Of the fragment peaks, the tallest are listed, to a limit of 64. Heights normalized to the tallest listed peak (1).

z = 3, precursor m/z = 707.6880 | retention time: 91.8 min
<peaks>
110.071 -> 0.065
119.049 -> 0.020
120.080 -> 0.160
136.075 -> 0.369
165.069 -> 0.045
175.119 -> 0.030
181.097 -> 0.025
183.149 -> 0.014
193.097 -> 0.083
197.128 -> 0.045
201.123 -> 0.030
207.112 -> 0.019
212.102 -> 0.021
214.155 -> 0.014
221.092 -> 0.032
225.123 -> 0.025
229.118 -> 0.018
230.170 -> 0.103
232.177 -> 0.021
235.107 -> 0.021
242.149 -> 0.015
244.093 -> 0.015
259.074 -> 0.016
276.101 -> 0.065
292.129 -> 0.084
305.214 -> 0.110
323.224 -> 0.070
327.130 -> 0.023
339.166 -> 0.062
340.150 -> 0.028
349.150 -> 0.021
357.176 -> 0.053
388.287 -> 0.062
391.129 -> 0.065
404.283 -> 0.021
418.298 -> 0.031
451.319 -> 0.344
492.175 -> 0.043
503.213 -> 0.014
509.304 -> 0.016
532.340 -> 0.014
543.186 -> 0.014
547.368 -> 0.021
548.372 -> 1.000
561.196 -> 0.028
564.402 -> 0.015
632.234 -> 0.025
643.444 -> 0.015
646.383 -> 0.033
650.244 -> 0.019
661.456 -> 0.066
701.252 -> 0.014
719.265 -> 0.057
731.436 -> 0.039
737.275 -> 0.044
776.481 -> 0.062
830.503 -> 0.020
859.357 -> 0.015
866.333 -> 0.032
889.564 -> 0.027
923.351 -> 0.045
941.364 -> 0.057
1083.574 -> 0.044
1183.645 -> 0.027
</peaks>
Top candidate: M[Oxidation]QDTSASFGYQLDLPK[TMTpro]
Chance of being right: 0.99
Formula: C87[13C]7H146N20[15N]2O31S | Mass error: +0.1 ppm | Cleavages seen: 11 of 15 | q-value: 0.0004 | Protein match: Mitochondrial import receptor subunit TOM40 homolog (Tomm40, Q9QYA2) | Observed mass: 2120.042 Da | Order not shown by the fragments: M1-Q2, S5-A6, F8-G9, Y10-Q11
Annotated peaks:
<peaks>
110.071 -> 0.065 [none]
119.049 -> 0.020 [none]
120.080 -> 0.160 [immonium F]
136.075 -> 0.369 [immonium Y]
165.069 -> 0.045 [none]
175.119 -> 0.030 [none]
181.097 -> 0.025 [none]
183.149 -> 0.014 [none]
193.097 -> 0.083 [internal-GY-CO]
197.128 -> 0.045 [none]
201.123 -> 0.030 [internal-LD-CO]
207.112 -> 0.019 [internal-SF-CO]
212.102 -> 0.021 [b(2)-CH4SO]
214.155 -> 0.014 [internal-QL-CO]
221.092 -> 0.032 [internal-GY]
225.123 -> 0.025 [none]
229.118 -> 0.018 [internal-LD]
230.170 -> 0.103 [none]
232.177 -> 0.021 [none]
235.107 -> 0.021 [internal-SF]
242.149 -> 0.015 [internal-QL]
244.093 -> 0.015 [internal-QD]
259.074 -> 0.016 [b(2)-NH3]
276.101 -> 0.065 [b(2)]
292.129 -> 0.084 [internal-YQ]
305.214 -> 0.110 [tag ion]
323.224 -> 0.070 [none]
327.130 -> 0.023 [b(3)-CH4SO]
339.166 -> 0.062 [none]
340.150 -> 0.028 [none]
349.150 -> 0.021 [internal-GYQ]
357.176 -> 0.053 [internal-QLD]
388.287 -> 0.062 [none]
391.129 -> 0.065 [b(3)]
404.283 -> 0.021 [none]
418.298 -> 0.031 [none]
451.319 -> 0.344 [y(1)]
492.175 -> 0.043 [b(4)]
503.213 -> 0.014 [none]
509.304 -> 0.016 [none]
532.340 -> 0.014 [none]
543.186 -> 0.014 [none]
547.368 -> 0.021 [none]
548.372 -> 1.000 [y(2)]
561.196 -> 0.028 [b(5)-H2O]
564.402 -> 0.015 [none]
632.234 -> 0.025 [b(6)-H2O]
643.444 -> 0.015 [y(3)-H2O]
646.383 -> 0.033 [none]
650.244 -> 0.019 [b(6)]
661.456 -> 0.066 [y(3)]
701.252 -> 0.014 [none]
719.265 -> 0.057 [b(7)-H2O]
731.436 -> 0.039 [none]
737.275 -> 0.044 [b(7)]
776.481 -> 0.062 [y(4)]
830.503 -> 0.020 [none]
859.357 -> 0.015 [none]
866.333 -> 0.032 [b(8)-H2O]
889.564 -> 0.027 [y(5)]
923.351 -> 0.045 [b(9)-H2O]
941.364 -> 0.057 [b(9)]
1083.574 -> 0.044 [none]
1183.645 -> 0.027 [none]
</peaks>

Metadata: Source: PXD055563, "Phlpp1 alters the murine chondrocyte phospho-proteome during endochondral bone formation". Sample: Mus musculus. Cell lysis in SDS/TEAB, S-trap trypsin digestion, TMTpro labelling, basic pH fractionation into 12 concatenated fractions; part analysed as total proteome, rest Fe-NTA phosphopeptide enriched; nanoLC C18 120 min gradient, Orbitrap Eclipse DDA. Sample details: material: chondrocytes; extract: total protein (unenriched); fraction: 09. The proteins had been digested by trypsin.